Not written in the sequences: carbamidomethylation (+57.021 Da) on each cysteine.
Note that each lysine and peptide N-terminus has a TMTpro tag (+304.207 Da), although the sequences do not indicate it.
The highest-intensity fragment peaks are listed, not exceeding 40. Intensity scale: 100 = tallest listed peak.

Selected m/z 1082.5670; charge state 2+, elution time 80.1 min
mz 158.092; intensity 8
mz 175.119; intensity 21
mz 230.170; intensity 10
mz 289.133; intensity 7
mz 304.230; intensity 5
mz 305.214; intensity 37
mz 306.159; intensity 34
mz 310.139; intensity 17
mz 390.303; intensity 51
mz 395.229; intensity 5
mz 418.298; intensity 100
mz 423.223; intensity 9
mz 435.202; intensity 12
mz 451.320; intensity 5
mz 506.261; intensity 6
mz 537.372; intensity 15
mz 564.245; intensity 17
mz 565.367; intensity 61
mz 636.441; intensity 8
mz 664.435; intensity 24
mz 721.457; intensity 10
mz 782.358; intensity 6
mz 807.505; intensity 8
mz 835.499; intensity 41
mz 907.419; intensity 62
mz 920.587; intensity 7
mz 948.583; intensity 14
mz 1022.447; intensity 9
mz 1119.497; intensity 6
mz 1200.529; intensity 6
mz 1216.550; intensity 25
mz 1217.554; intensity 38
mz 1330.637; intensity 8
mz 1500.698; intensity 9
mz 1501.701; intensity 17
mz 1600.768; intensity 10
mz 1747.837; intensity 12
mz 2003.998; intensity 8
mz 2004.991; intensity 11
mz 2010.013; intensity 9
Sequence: LFVGNLPPDITEEEMR - 0.99
Modifications: only the fixed ones; Formula: C90[13C]7H155N21[15N]2O30S; Theoretical neutral mass: 2163.1206 Da; Precursor mass error: -0.6 ppm; Cleavages seen: 13 of 15; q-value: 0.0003; Protein: Non-POU domain-containing octamer-binding protein (Nono, Q5FVM4); Protein positions: 81-96; Precursor neutral mass: 2163.119 Da; Stretches of unproven order: I10-E12
Marked peaks: 158.092 is y1-NH3+, 175.119 is y1+, 289.133 is y2-NH3+, 305.214 is cleaved tag, 306.159 is y2+, 310.139 is internal-PPD, 390.303 is a1+, 418.298 is b1+, 423.223 is internal-LPPD, 435.202 is y3+, 537.372 is a2+, 564.245 is y4+, 565.367 is b2+, 636.441 is a3+, 664.435 is b3+, 721.457 is b4+, 807.505 is a5+, 835.499 is b5+, 907.419 is y7+, 920.587 is a6+, 948.583 is b6+, 1022.447 is y8+, 1119.497 is y9+, 1216.550 is y10+, 1500.698 is y13+

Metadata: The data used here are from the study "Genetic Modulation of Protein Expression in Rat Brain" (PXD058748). The sample analysed here came from Rattus norvegicus. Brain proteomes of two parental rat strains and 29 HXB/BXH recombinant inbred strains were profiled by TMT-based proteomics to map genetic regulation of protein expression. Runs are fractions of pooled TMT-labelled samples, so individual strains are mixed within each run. Experimental condition: material: whole brain. Digestion of the proteins employed trypsin. For these measurements the instrument was Orbitrap Fusion and fragmentation was done by HCD.